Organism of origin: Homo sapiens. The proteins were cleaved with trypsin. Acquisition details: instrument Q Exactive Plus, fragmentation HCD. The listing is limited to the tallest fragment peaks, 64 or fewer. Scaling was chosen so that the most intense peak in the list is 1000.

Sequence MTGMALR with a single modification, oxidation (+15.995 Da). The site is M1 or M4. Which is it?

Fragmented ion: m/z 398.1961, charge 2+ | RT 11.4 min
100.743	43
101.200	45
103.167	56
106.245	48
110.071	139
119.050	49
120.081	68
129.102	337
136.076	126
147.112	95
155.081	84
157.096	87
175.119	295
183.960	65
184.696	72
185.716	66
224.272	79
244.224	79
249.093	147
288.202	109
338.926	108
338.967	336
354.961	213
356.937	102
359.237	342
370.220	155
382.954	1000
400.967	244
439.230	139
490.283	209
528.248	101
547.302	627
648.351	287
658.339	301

The site of modification is M1; the peptide is M(+15.99)TGMALR. Placement on M1 fits y4 at 490.283, y5 at 547.302 and y6 at 648.351; placement on M4 does not.

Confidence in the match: confident
Matched peaks: 175.119 -> y1; 249.093 -> b2; 288.202 -> y2; 359.237 -> y3; 490.283 -> y4; 547.302 -> y5; 648.351 -> y6